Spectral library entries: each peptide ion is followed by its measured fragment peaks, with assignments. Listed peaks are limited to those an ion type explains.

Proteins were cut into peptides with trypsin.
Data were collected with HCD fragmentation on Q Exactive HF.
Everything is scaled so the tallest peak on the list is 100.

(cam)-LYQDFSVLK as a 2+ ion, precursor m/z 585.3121
<pre>
* 120.081[57] Imm-F
* 129.103[19] y1-H2O
* 130.086[14] y1-NH3
* 136.076[27] Imm-Y
* 143.118[100] a1
* 147.113[22] y1
* 185.165[28] int(VL-CO)
* 213.158[4] int(VL)
* 215.139[3] y4-NH3 2+
* 216.098[4] int(QD-CO)
* 244.093[8] int(QD)
* 260.197[10] y2
* 292.128[4] int(YQ)
* 306.181[25] a2
* 334.176[6] b2
* 359.265[4] y3
* 391.163[4] int(QDF)
* 407.156[4] int(YQD)
* 446.298[5] y4
* 447.262[4] int(FSVL)
* 449.204[3] int(DFSV)
* 559.246[3] b4-H2O
* 593.365[6] y5
* 708.390[8] y6
* 819.419[9] y7-NH3
* 836.450[7] y7
* 999.517[5] y8
</pre>
Match probability: 85%